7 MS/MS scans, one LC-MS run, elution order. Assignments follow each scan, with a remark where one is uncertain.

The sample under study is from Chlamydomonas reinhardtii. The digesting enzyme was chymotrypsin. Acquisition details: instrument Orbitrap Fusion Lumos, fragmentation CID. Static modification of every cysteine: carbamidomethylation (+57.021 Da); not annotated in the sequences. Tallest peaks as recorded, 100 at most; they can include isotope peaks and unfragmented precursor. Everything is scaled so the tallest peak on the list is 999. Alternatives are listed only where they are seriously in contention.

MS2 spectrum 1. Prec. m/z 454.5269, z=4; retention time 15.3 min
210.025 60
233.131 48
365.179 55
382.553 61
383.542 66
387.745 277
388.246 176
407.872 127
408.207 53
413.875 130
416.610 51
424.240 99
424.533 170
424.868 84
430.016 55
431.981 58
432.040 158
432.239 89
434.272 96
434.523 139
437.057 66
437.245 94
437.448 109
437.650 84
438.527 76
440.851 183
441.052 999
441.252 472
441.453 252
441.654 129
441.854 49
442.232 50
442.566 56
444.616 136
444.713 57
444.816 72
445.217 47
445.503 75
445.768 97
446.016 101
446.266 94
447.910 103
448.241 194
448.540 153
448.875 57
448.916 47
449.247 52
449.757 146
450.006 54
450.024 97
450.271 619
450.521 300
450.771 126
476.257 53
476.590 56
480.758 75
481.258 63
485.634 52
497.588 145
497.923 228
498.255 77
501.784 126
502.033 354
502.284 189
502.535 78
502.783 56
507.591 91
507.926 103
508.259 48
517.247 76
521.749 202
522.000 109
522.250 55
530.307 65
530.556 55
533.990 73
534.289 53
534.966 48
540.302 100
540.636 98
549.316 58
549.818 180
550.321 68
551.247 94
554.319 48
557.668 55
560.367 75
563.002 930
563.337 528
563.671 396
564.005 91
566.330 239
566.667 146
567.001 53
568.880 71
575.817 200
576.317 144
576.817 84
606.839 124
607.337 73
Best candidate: unidentified

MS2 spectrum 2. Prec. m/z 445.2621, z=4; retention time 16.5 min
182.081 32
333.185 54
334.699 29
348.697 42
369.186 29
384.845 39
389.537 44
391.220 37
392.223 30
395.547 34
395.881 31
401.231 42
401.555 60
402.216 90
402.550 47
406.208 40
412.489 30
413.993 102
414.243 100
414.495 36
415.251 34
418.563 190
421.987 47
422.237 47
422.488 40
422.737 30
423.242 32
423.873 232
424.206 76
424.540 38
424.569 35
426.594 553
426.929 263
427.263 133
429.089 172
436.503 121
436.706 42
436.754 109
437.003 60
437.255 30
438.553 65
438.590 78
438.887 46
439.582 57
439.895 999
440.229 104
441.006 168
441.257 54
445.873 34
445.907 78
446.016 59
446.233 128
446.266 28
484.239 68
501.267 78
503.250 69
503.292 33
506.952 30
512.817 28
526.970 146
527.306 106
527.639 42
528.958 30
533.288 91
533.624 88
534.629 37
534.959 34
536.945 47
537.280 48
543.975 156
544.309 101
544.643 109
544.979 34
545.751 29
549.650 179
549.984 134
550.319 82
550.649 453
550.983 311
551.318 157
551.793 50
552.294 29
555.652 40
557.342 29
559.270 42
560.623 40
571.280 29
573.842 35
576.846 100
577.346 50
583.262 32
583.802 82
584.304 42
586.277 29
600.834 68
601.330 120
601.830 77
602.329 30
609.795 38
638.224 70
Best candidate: not identified

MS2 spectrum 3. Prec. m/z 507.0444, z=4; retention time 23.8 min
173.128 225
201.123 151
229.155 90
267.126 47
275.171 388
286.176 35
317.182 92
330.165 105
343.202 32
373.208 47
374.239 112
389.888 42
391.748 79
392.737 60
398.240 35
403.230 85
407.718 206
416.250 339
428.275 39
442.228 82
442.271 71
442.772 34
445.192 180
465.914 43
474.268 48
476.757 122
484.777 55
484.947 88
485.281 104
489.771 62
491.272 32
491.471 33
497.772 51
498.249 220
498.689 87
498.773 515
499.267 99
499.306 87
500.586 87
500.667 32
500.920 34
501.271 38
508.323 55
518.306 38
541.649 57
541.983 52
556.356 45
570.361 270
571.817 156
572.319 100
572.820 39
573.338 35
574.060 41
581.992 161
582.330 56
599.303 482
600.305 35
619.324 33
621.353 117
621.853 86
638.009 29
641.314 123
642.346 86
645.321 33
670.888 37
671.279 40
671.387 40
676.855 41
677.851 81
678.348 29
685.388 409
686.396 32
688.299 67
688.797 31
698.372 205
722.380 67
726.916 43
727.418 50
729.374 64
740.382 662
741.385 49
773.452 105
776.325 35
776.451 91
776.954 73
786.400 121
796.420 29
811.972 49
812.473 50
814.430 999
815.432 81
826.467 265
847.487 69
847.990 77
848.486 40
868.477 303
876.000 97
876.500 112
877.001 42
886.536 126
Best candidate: SARLKEVVGVRAADVAAGKQ
Confidence: 0.90
Error: -0.3 ppm; Matched intensity: 22%; Organism: Chlamydomonas reinhardtii
Identified fragments: 275.171 y2, 343.202 b6^2, 392.737 b7^2, 403.230 y4, 442.271 b8^2, 442.772 b8^2 isotope, 474.268 y5, 484.947 b14^3, 485.281 b14^3 isotope, 541.649 b16^3, 541.983 b16^3 isotope, 556.356 b5, 571.817 y12^2, 572.319 y12^2 isotope, 572.820 y12^2 2nd isotope, 573.338 y6, 621.353 y13^2, 621.853 y13^2 isotope, 670.888 y14^2, 671.387 y14^2 isotope, 726.916 b14^2, 727.418 b14^2 isotope, 776.451 b15^2, 776.954 b15^2 isotope, 811.972 b16^2, 812.473 b16^2 isotope, 847.487 b17^2, 847.990 b17^2 isotope, 848.486 b17^2 2nd isotope, 876.000 b18^2, 876.500 b18^2 isotope, 877.001 b18^2 2nd isotope

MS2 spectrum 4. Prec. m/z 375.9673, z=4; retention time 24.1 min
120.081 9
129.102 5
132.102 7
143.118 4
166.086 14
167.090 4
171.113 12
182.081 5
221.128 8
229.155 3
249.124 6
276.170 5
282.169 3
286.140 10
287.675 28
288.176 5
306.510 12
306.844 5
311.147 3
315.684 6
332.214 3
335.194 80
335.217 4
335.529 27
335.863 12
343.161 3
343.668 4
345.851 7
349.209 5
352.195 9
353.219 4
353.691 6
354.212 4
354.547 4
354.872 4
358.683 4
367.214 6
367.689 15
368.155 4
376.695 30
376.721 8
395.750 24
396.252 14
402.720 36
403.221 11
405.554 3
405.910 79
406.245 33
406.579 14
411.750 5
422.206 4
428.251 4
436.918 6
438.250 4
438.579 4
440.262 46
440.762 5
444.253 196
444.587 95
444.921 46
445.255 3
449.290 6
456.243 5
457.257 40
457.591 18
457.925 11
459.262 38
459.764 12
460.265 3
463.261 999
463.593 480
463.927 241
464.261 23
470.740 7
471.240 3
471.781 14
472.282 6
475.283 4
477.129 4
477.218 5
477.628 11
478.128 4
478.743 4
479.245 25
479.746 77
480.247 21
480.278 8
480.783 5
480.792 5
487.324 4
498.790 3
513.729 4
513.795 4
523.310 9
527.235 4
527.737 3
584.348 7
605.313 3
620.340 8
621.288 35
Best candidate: LGDGLKITEGSRVR
Confidence: 0.90
Error: -1.3 ppm; Matched intensity: 76%; Organism: Chlamydomonas reinhardtii
Identified fragments: 143.118 a2, 171.113 b2, 286.140 b3, 287.675 y5^2, 288.176 y5^2 isotope, 306.510 y8^3, 306.844 y8^3 isotope, 343.161 b4, 352.195 y6^2, 402.720 y7^2, 403.221 y7^2 isotope, 405.910 y11^3, 406.245 y11^3 isotope, 406.579 y11^3 2nd isotope, 428.251 a5, 444.253 y12^3, 444.587 y12^3 isotope, 444.921 y12^3 2nd isotope, 445.255 y12^3 3rd isotope, 456.243 b5, 459.262 y8^2, 459.764 y8^2 isotope, 460.265 y8^2 2nd isotope, 463.261 y13^3, 463.593 y13^3 isotope, 463.927 y13^3 2nd isotope, 464.261 y13^3 3rd isotope, 523.310 y9^2

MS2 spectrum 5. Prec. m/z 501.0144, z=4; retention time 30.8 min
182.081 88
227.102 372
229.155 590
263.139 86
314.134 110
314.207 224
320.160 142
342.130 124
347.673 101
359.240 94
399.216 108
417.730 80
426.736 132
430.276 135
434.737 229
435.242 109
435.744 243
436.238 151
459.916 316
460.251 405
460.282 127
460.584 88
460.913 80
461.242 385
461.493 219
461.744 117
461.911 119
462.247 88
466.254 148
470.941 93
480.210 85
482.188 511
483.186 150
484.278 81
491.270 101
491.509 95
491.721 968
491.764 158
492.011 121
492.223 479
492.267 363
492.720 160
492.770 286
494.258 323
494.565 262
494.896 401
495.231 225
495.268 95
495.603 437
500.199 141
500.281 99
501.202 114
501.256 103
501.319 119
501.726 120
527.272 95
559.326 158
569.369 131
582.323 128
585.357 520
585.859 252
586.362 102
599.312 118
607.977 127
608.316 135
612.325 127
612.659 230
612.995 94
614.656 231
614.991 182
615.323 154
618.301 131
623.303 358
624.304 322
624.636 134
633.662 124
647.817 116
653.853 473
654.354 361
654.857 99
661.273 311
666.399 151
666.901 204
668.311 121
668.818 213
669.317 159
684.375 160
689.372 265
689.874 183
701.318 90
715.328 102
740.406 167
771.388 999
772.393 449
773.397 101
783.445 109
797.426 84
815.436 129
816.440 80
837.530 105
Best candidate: VLPKPIKGGDGDEAEAKEF isolated at M+1
Confidence: 0.90
Matched intensity: 19%
Identified fragments: 347.673 y6^2, 436.238 b13^3, 459.916 b14^3, 460.251 b14^3 isotope, 460.584 b14^3 2nd isotope, 494.258 y4, 612.325 b18^3, 612.659 b18^3 isotope, 612.995 b18^3 2nd isotope, 623.303 y5, 624.304 y5 isotope, 653.853 b13^2, 654.354 b13^2 isotope, 654.857 b13^2 2nd isotope, 689.372 b14^2, 689.874 b14^2 isotope

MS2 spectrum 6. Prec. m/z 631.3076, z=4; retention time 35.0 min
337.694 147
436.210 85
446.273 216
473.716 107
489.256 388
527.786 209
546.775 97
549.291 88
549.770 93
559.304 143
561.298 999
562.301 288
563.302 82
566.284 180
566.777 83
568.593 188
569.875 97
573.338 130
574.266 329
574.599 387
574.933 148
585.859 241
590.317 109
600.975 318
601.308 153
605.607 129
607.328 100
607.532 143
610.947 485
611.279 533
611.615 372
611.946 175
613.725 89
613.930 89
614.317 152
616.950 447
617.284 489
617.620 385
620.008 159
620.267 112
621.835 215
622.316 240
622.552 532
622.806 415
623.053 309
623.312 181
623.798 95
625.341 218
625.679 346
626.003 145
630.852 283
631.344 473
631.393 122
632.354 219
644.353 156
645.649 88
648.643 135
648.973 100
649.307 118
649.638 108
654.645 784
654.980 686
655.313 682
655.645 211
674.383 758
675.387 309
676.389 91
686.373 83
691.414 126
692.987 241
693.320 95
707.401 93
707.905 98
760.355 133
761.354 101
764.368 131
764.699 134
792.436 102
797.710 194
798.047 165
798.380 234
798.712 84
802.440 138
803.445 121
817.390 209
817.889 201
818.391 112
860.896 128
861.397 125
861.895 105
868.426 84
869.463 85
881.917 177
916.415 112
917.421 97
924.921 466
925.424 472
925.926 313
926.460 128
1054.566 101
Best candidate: TTKEDAATACDKLNNSQIDGRTI
Confidence: 0.90
Error: -2.6 ppm; Matched intensity: 48%; Organism: Chlamydomonas reinhardtii
Identified fragments: 337.694 y6^2, 436.210 b9-H2O^2, 446.273 y4, 561.298 y5, 562.301 y5 isotope, 563.302 y5 2nd isotope, 574.266 b16^3, 574.599 b16^3 isotope, 574.933 b16^3 2nd isotope, 616.950 b17^3, 617.284 b17^3 isotope, 617.620 b17^3 2nd isotope, 654.645 b18^3, 654.980 b18^3 isotope, 655.313 b18^3 2nd isotope, 655.645 b18^3 3rd isotope, 674.383 y6, 675.387 y6 isotope, 676.389 y6 2nd isotope, 692.987 b19^3, 693.320 b19^3 isotope, 760.355 b14^2, 797.710 b22^3, 798.047 b22^3 isotope, 798.380 b22^3 2nd isotope, 798.712 b22^3 3rd isotope, 802.440 y7, 803.445 y7 isotope, 860.896 b16^2, 861.397 b16^2 isotope, 861.895 b16^2 2nd isotope, 916.415 b17-NH3^2, 924.921 b17^2, 925.424 b17^2 isotope, 925.926 b17^2 2nd isotope

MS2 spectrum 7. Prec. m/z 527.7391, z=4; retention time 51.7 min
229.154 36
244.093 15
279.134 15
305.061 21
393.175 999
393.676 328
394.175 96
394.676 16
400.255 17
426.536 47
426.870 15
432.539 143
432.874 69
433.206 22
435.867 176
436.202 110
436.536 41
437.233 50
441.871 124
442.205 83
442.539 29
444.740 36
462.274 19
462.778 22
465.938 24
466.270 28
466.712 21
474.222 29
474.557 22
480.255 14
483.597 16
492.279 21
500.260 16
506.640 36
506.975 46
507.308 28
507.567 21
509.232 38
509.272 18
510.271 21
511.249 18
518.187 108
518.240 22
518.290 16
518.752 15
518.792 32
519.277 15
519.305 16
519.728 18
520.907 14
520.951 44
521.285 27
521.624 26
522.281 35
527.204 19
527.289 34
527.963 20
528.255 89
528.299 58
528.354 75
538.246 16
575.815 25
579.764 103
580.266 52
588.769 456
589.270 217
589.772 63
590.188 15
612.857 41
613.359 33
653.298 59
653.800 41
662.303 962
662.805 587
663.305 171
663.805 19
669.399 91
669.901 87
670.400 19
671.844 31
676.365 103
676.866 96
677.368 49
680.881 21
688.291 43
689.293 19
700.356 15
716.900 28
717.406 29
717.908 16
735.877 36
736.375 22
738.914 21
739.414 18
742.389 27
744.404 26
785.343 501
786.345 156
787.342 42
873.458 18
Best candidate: DAGM(ox)KRADVDTFPCCVHL
Confidence: 0.90
Error: -0.6 ppm; Matched intensity: 66%; Organism: Chlamydomonas reinhardtii
Identified fragments: 244.093 b3, 393.175 y6^2, 393.676 y6^2 isotope, 394.175 y6^2 2nd isotope, 394.676 y6^2 3rd isotope, 441.871 b12^3, 442.205 b12^3 isotope, 442.539 b12^3 2nd isotope, 466.712 y7^2, 474.222 b13^3, 474.557 b13^3 isotope, 538.246 b10^2, 579.764 b11-H2O^2, 580.266 b11-H2O^2 isotope, 588.769 b11^2, 589.270 b11^2 isotope, 589.772 b11^2 2nd isotope, 653.298 b12-H2O^2, 653.800 b12-H2O^2 isotope, 662.303 b12^2, 662.805 b12^2 isotope, 663.305 b12^2 2nd isotope, 663.805 b12^2 3rd isotope, 688.291 y5, 689.293 y5 isotope, 785.343 y6, 786.345 y6 isotope, 787.342 y6 2nd isotope